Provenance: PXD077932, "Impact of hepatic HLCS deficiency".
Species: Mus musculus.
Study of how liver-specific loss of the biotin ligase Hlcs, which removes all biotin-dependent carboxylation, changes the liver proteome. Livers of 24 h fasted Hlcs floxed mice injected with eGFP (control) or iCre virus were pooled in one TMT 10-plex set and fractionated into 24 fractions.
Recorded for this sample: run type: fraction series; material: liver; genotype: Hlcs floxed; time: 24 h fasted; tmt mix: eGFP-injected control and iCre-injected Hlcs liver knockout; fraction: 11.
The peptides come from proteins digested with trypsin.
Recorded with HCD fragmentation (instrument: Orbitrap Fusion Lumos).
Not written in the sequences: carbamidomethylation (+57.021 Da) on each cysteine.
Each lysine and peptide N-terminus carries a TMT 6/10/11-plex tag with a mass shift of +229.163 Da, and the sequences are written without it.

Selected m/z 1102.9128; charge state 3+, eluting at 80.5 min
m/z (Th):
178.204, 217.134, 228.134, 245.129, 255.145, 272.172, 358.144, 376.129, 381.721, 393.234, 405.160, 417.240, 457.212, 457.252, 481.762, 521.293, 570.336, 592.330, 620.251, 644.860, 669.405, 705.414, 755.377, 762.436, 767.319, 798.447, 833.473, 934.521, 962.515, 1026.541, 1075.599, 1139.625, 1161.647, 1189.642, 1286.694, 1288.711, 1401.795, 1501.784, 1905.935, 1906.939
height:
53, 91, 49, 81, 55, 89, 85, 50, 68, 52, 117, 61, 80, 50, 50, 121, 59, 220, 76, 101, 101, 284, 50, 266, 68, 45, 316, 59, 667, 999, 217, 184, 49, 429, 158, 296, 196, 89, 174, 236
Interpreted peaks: 272.172 [y2+] | 457.252 [y4+] | 570.336 [y5+] | 669.405 [y6+] | 798.447 [y7+] | 1026.541 [y9+] | 1139.625 [y10+] | 1286.694 [y11+] | 1501.784 [y13+] | 1905.935 [y16+] | 393.234 [b1+] | 521.293 [b2+] | 592.330 [b3+] | 705.414 [b4+] | 762.436 [b5+] | 833.473 [b6+] | 962.515 [b7+] | 1075.599 [b8+] | 1189.642 [b9+] | 1288.711 [b10+] | 1401.795 [b11+] | 255.145 [y2-NH3+] | 934.521 [a7+] | 1161.647 [a9+] | 217.134 [internal PF-CO] | 228.134 [internal LN] | 245.129 [internal PF] | 358.144 [internal PME] | 376.129 [internal CSQ] | 405.160 [internal PFC] | 457.212 [internal PMEV] | 620.251 [internal PFCSQ] | 767.319 [internal PFCSQF] | 1906.939 [y16+ 13C]
Peptide call: YQALGAELNVLPFCSQFIPMEVINAPR [confident]
Modifications: only the fixed ones
Elemental formula: C148[13C]4H237N36[15N]O41S2
Monoisotopic mass: 3305.7144 Da
Precursor mass error: +0.7 ppm
Cleavages seen: 20 of 26
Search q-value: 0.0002
From protein: Cytosolic 10-formyltetrahydrofolate dehydrogenase (Aldh1l1, Q8R0Y6)
Protein positions: 73-99
Residues whose order the peaks leave open: P12-C14, S15-Q16, P19-M20, N24-A25, P26-R27